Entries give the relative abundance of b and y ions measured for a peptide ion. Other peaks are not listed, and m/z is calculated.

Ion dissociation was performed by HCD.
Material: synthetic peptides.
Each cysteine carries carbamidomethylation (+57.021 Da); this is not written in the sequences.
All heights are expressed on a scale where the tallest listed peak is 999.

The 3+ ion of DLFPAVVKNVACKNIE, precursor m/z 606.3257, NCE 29
148.060: 50 y1
229.118: 390 b2
261.145: 20 y2
375.187: 10 y3
376.187: 80 b3
503.282: 30 y4
538.282: 20 y9^2+
587.816: 40 y10^2+
637.350: 60 y11^2+
663.313: 50 y5
672.869: 130 y12^2+
721.395: 999 y13^2+
721.895: 629 b13^2+
734.350: 70 y6
778.916: 10 b14^2+
794.929: 270 y14^2+
833.419: 10 y7
947.461: 30 y8
1075.556: 30 y9
1174.625: 20 y10

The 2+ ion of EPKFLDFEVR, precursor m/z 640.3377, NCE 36
175.119: 310 y1
274.187: 559 y2
403.230: 70 y3
502.266: 20 b4
527.290: 80 y8^2+
550.298: 719 y4
575.816: 40 y9^2+
665.325: 579 y5
778.409: 889 y6
925.478: 999 y7
1053.573: 240 y8

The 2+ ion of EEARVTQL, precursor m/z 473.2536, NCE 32
132.102: 999 y1
259.092: 163 b2
260.160: 139 y2
361.208: 46 y3
486.231: 302 b4
585.299: 163 b5
616.378: 139 y5
686.347: 604 b6
687.415: 906 y6
814.405: 604 b7
816.457: 163 y7

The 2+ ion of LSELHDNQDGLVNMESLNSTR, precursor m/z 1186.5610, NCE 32
175.119: 183 y1
201.123: 70 b2
276.167: 84 y2
330.166: 239 b3
363.199: 169 y3
443.250: 84 b4
477.242: 267 y4
580.309: 464 b5
590.326: 127 y5
677.358: 563 y6
695.336: 478 b6
806.400: 253 y7
809.379: 197 b7
937.441: 492 y8
965.440: 816 y17^2+
1005.465: 28 b18^2+
1021.982: 225 y18^2+
1051.484: 929 y9
1052.464: 647 b9
1086.503: 70 y19^2+
1109.486: 169 b10
1130.019: 127 y20^2+
1150.552: 563 y10
1222.570: 239 b11
1263.636: 141 y11
1320.658: 999 y12
1321.638: 633 b12
1435.685: 549 y13
1563.743: 183 y14
1566.722: 42 b14
1677.786: 394 y15
1695.764: 56 b15
1792.813: 422 y16
1895.880: 14 b17
1929.872: 98 y17

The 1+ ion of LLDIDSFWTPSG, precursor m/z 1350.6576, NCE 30
163.071: 30 y2
227.175: 210 b2
260.124: 999 y3
342.202: 989 b3
361.172: 320 y4
455.286: 130 b4
547.251: 30 y5
570.313: 280 b5
657.345: 220 b6
804.414: 240 b7
990.493: 260 b8
1091.541: 559 b9

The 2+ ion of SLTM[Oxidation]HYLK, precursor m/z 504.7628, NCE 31
147.113: 529 y1
201.123: 450 b2
260.197: 220 y2
302.171: 60 b3
354.181: 50 y5^2+
375.168: 10 b6^2+
404.705: 410 y6^2+
423.260: 200 y3
461.247: 160 y7^2+
560.319: 370 y4
586.265: 80 b5
707.354: 270 y5
749.329: 160 b6
808.402: 999 y6
921.486: 20 y7

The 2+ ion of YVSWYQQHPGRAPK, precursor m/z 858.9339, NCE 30
147.113: 20 y1
244.166: 160 y2
263.139: 150 b2
315.203: 70 y3
350.171: 100 b3
471.304: 40 y4
509.781: 30 y9^2+
528.325: 90 y5
536.250: 40 b4
591.312: 110 y10^2+
625.378: 999 y6
684.352: 110 y11^2+
699.314: 30 b5
701.836: 90 b11^2+
727.868: 440 y12^2+
737.355: 90 b12^2+
762.437: 370 y7
777.402: 60 y13^2+
785.881: 30 b13^2+
827.372: 50 b6
890.495: 180 y8
955.431: 40 b7
1018.554: 210 y9
1092.490: 160 b8
1181.617: 200 y10
1189.542: 20 b9
1367.697: 40 y11
1402.665: 40 b11
1454.729: 150 y12
1473.702: 60 b12

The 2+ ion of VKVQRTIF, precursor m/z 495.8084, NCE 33
166.086: 140 y1
228.171: 110 b2
327.239: 50 b3
356.727: 20 b6^2+
413.269: 30 b7^2+
446.274: 310 y7^2+
536.319: 60 y4
664.378: 330 y5
712.446: 20 b6
763.446: 999 y6
825.531: 20 b7
891.541: 100 y7

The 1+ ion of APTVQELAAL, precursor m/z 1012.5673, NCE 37
169.097: 470 b2
203.139: 70 y2
270.145: 999 b3
369.213: 350 b4
497.272: 340 b5
626.314: 390 b6
739.398: 120 b7
810.436: 40 b8